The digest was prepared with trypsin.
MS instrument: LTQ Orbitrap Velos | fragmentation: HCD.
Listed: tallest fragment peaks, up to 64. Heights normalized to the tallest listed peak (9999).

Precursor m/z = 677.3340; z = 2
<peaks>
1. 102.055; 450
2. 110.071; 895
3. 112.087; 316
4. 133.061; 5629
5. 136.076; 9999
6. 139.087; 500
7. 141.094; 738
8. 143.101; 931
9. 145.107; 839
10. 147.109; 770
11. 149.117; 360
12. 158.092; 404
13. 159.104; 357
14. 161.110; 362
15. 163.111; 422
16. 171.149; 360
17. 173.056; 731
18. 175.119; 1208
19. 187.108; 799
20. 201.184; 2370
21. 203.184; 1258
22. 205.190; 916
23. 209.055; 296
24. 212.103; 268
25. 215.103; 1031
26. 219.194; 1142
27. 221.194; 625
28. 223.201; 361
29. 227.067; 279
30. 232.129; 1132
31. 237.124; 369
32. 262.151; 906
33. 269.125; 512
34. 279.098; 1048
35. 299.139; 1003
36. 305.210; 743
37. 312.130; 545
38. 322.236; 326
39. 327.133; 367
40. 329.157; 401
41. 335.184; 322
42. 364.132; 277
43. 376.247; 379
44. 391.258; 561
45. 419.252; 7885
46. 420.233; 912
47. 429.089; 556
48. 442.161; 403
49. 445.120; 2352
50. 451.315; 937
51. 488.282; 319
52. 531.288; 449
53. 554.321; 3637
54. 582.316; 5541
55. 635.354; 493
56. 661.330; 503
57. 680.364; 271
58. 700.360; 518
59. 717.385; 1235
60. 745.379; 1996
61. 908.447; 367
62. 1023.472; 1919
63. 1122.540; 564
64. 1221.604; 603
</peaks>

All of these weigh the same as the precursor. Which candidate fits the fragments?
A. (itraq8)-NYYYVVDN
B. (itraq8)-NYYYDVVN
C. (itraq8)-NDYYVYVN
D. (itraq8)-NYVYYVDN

Answer: B ((itraq8)-NYYYDVVN).

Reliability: 0.99
Ion assignments:
- 133.061: y1
- 136.076: imm Y
- 215.103: y2-NH3
- 232.129: y2
- 279.098: YD internal
- 299.139: YY-CO internal
- 305.210: whole tag
- 327.133: YY internal
- 391.258: a1
- 419.252: b1
- 442.161: YYD internal
- 554.321: a2
- 582.316: b2
- 717.385: a3
- 745.379: b3
- 908.447: b4
- 1023.472: b5
- 1122.540: b6
- 1221.604: b7